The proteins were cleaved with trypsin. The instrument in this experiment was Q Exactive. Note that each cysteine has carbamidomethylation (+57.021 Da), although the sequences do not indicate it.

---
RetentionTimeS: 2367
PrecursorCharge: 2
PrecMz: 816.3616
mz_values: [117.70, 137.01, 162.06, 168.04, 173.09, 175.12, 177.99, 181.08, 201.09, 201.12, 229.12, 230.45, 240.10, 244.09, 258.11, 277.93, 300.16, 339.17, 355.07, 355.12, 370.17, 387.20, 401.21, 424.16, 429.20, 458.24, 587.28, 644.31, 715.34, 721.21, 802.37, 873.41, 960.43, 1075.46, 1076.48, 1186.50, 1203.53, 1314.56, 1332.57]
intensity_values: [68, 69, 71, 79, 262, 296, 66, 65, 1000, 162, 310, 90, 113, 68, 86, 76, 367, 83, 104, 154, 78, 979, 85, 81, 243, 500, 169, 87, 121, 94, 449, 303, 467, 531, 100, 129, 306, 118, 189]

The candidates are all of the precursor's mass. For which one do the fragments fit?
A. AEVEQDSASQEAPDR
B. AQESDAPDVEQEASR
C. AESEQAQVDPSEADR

(A)
Number of matched b and y ions: 14 for A, 1 for B and 2 for C.

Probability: 0.99
Explained peaks: 173.09 a2; 175.12 y1; 201.09 b2; 201.12 int EV-28; 229.12 int EV; 240.10 int EQ-18; 258.11 int EQ; 300.16 b3; 370.17 y3-17; 387.20 y3; 401.21 a4; 429.20 b4; 458.24 y4; 587.28 y5; 715.34 y6; 802.37 y7; 873.41 y8; 960.43 y9; 1075.46 y10; 1186.50 y11-17; 1203.53 y11; 1314.56 y12-18; 1332.57 y12